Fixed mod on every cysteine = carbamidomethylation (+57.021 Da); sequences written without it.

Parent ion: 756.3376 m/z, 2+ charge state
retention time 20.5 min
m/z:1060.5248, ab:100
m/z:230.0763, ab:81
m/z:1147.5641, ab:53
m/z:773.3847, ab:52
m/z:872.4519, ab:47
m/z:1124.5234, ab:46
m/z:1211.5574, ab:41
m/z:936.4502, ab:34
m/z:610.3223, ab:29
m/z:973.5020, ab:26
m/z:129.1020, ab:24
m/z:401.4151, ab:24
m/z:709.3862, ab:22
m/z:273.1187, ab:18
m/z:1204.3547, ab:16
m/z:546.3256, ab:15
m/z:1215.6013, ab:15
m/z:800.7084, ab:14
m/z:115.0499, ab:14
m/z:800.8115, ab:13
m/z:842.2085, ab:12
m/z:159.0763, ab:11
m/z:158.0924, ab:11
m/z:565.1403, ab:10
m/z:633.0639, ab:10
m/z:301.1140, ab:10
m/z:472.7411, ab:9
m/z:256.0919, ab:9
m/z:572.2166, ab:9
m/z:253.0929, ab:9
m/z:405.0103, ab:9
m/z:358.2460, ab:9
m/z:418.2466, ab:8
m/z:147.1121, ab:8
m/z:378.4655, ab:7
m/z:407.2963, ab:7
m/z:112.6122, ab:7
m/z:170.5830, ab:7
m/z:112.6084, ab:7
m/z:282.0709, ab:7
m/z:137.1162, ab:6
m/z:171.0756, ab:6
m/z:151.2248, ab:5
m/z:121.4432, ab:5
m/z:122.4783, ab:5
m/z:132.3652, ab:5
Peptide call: GGDASSTYYSTM(ox)KK
Match confidence: very strong
Precursor mass error: -0.2 ppm
Bonds covered: 8 of 13
Precursor neutral mass: 1510.661 Da
Stretches of unproven order: S6-T7, S10-K13
Matched peaks: b2 at 115.0499 | y1-H2O at 129.1020 | y1 at 147.1121 | b3 at 230.0763 | a4 at 273.1187 | b4 at 301.1140 | y3-CH4SO at 358.2460 | y5-CH4SO at 546.3256 | y5 at 610.3223 | y6-CH4SO at 709.3862 | y6 at 773.3847 | y7-CH4SO at 872.4519 | y7 at 936.4502 | y8-CH4SO at 973.5020 | y9-CH4SO at 1060.5248 | y9 at 1124.5234 | y10-CH4SO at 1147.5641 | y10 at 1211.5574

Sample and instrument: Sample source (organism): Schistosoma mansoni. Experimental condition: material: esophageal fragment of adult worm; time: adult, 45 days after mouse infection. Protein digestion was performed with trypsin. Instrument | Q Exactive HF.